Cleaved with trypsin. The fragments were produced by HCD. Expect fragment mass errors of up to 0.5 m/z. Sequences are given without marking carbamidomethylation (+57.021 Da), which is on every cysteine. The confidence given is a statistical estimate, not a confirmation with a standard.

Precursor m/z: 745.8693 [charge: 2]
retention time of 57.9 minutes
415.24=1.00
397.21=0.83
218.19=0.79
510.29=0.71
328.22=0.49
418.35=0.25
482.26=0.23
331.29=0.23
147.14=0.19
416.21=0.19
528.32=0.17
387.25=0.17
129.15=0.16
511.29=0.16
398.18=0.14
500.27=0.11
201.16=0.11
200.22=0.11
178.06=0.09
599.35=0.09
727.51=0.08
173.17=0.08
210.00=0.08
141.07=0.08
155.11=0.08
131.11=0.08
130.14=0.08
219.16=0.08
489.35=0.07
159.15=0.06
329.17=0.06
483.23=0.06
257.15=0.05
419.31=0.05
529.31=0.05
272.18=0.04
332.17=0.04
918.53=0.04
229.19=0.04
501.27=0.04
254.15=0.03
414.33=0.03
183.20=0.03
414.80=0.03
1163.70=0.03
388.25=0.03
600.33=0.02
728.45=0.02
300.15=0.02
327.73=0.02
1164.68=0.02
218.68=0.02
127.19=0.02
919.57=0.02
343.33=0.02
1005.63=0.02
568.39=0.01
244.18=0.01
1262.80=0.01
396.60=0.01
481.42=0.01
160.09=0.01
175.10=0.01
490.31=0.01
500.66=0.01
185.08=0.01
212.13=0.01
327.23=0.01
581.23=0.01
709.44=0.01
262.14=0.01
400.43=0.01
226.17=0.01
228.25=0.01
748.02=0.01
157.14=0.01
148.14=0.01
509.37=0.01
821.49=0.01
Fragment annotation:
918.53,y8
1163.70,y11
229.19,b2
328.22,b3
727.51,b8
272.18,y2-H2O
201.16,a2
300.15,a3
728.45,b8 iso1
919.57,y8 iso1
1164.68,y11 iso1
Putative peptide: EVVGTSPGPVFMDR, probable
Error: +0.4 ppm
Bond coverage: 4 of 13
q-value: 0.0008
Residues whose order the peaks leave open: E1-V2, G4-S6, P7-G8, P9-R14